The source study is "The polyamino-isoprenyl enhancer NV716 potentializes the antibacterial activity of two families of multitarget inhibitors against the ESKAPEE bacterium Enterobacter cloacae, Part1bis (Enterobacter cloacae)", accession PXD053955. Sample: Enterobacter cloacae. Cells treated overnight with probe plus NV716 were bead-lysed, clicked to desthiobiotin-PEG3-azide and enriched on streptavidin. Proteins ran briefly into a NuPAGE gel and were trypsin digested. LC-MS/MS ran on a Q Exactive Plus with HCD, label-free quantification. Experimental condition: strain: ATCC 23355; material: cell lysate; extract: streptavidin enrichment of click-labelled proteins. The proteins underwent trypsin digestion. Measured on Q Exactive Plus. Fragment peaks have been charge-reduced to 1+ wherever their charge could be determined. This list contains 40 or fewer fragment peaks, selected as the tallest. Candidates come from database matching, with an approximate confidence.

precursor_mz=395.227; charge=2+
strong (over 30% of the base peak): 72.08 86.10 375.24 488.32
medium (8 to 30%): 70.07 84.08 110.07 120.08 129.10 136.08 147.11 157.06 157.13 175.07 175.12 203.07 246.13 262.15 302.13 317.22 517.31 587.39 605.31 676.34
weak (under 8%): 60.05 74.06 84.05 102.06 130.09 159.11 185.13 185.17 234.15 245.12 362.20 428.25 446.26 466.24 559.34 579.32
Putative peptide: SDVLISR, probability 0.99
Modified residues: none
Calculated monoisotopic mass: 788.4392 Da
Explained intensity: 58%
Bonds covered: 5 of 6
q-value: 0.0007
Annotated peaks: 60.05 -> a1, 72.08 -> imm. V, 86.10 -> imm. L/I, 175.07 -> a2, 175.12 -> y1, 203.07 -> b2, 245.12 -> y2-NH3, 262.15 -> y2, 302.13 -> b3, 375.24 -> y3, 488.32 -> y4, 587.39 -> y5